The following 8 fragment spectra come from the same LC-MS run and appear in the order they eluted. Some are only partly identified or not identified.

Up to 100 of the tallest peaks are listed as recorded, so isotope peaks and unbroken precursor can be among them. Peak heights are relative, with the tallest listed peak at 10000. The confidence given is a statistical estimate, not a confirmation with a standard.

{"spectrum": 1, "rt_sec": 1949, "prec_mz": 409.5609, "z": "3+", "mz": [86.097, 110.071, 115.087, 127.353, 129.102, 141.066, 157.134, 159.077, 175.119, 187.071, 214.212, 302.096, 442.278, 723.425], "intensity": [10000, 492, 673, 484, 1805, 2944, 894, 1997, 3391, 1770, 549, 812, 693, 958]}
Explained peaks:
175.12	y_1
442.28	y_4
187.07	b_2
302.10	b_3
723.43	y_7-NH3
159.08	a_2
86.10	imm(L/I)
Best candidate: ADDAIAARPGIR isolated at M+1 - fairly confident, 85%
Monoisotopic mass: 1224.6575 Da

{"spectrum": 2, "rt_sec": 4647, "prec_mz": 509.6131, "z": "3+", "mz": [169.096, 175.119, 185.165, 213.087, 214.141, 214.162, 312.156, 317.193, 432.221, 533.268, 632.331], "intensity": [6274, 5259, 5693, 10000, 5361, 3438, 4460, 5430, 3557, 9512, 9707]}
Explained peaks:
175.12	y_1
317.19	y_3
432.22	y_4
533.27	y_5
632.33	y_6
185.17	a_2
169.10	internal AP
213.09	internal PD
312.16	internal PDV
Best candidate: VLADAPDVIVTDAAR isolated at M+1 - fairly confident, 90%
Monoisotopic mass: 1524.8148 Da

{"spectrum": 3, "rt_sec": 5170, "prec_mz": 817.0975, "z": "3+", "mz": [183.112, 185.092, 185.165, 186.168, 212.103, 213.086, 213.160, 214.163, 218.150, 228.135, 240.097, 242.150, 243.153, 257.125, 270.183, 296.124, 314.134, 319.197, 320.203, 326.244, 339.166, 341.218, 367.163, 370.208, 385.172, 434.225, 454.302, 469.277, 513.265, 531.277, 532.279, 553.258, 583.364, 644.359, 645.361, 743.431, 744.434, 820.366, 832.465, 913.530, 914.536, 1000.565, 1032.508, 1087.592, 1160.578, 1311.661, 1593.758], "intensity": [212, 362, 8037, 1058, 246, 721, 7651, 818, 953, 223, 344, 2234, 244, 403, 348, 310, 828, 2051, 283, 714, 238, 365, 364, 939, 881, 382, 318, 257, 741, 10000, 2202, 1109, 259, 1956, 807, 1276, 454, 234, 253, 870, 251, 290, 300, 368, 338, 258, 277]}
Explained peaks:
218.15	y_2
319.20	y_3
434.23	y_4
531.28	y_5
644.36	y_6
743.43	y_7
913.53	y_9
1000.57	y_10
1087.59	y_11
213.16	b_2
326.24	b_3
454.30	b_4
1160.58	b_10
1593.76	b_15
513.27	y_5-H2O
185.17	a_2
185.09	internal PD-CO
213.09	internal PD
228.14	internal QV
242.15	internal IQ
257.13	internal QQ
270.18	internal GLV
296.12	internal PDT-H2O
314.13	internal PDT
341.22	internal VIQ
370.21	internal IQQ
385.17	internal PDTA
469.28	internal VIQQ
186.17	a_2 iso1
214.16	b_2 iso1
243.15	internal IQ iso1
320.20	y_3 iso1
532.28	y_5 iso1
645.36	y_6 iso1
744.43	y_7 iso1
914.54	y_9 iso1
Best candidate: IVIQQVEAEQTTSSGLVIPDTAK plus a sodium ion in place of a proton (+21.982 Da), site not determined - fairly confident, 90%

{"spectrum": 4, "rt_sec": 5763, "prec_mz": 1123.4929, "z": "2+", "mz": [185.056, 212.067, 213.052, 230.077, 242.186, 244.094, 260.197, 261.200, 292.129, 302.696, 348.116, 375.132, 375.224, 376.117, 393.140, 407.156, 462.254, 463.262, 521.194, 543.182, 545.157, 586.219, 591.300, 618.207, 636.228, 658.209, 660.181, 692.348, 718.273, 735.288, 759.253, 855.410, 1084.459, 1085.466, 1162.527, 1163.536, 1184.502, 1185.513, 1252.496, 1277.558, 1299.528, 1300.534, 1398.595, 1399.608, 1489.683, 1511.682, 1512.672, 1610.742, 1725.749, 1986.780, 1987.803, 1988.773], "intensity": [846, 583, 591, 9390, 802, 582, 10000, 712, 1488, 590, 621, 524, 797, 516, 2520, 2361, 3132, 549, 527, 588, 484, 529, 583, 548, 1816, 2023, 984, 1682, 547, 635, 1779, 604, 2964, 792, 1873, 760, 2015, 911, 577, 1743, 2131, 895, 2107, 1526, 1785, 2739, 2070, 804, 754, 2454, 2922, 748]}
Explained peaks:
260.20	y_2
375.22	y_3
462.25	y_4
591.30	y_5
692.35	y_6
855.41	y_7
1162.53	y_10
1299.53	y_11
1398.60	y_12
1511.68	y_13
1610.74	y_14
230.08	b_2
393.14	b_3
521.19	b_4
636.23	b_5
735.29	b_6
1084.46	b_9
1986.78	b_17
242.19	y_2-H2O
212.07	b_2-H2O
213.05	b_2-NH3
375.13	b_3-H2O
376.12	b_3-NH3
618.21	b_5-H2O
718.27	b_6-NH3
244.09	internal QD
292.13	internal YQ
407.16	internal YQD
261.20	y_2 iso1
463.26	y_4 iso1
1085.47	b_9 iso1
1163.54	y_10 iso1
1300.53	y_11 iso1
1399.61	y_12 iso1
1512.67	y_13 iso1
Best candidate: DNYQDVLVDSGYYTESDLK and a sodium ion in place of a proton (+21.982 Da), position not fixed by the fragments - fairly confident, 90%

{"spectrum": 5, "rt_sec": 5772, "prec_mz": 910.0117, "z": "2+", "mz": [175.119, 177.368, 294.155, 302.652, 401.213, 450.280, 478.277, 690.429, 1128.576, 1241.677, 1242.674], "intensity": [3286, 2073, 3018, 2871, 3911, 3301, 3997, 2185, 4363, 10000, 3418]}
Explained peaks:
175.12	y_1
401.21	y_3
1128.58	y_10
1241.68	y_11
478.28	b_5
690.43	b_7
450.28	a_5
294.16	internal VGH
1242.67	y_11 iso1
Best candidate: ALVGHVLATALELEPER isolated at M+1 - fairly confident, 90%
Monoisotopic mass: 1817.0047 Da

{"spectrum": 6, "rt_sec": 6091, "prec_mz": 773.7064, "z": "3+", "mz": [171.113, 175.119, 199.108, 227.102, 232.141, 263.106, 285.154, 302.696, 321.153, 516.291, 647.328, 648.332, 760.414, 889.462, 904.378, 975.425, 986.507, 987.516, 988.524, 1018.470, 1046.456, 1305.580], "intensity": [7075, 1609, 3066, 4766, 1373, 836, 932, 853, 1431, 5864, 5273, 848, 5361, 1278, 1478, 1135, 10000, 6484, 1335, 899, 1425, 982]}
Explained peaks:
175.12	y_1
232.14	y_2
516.29	y_5
647.33	y_6
760.41	y_7
889.46	y_8
986.51	y_9
171.11	b_2
285.15	b_4
904.38	b_9
975.43	b_10
1046.46	b_11
199.11	internal TP
227.10	internal PE
648.33	y_6 iso1
987.52	y_9 iso1
988.52	y_9 iso2
Best candidate: VAGGYTAFDAAVSTPELMGQVGR and a sodium ion in place of a proton (+21.982 Da), position not fixed by the fragments - fairly confident, 90%

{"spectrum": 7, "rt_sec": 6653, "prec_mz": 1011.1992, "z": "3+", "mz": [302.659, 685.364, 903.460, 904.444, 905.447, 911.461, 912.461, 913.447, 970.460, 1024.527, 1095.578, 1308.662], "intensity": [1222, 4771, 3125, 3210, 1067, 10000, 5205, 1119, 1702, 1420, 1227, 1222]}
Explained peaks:
685.36	y_7
911.46	y_9
1095.58	y_11
970.46	b_9
1308.66	b_13
912.46	y_9 iso1
Best candidate: ALIHSEFGDPAAVLAVDEVALPEPGAGEVR isolated at M+2 - tentative, 60%

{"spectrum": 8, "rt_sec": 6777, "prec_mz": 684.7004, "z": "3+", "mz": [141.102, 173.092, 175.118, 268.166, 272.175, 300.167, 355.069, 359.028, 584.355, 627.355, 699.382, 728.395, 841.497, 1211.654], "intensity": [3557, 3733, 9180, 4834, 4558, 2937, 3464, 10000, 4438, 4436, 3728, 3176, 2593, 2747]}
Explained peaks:
175.12	y_1
584.36	y_5
699.38	y_6
627.36	y_12^2
300.17	b_2
272.18	a_2
Best candidate: LWEALGAGAELGALDAQPLR isolated at M+1 - fairly confident, 85%
Monoisotopic mass: 2050.0847 Da

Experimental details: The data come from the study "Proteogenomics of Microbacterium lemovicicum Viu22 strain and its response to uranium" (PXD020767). In terms of species, the sample is from Microbacterium sp. LEw-1055. The sample: strain: Viu22. Protein cleavage by trypsin. The mass spectrometer was Q Exactive HF.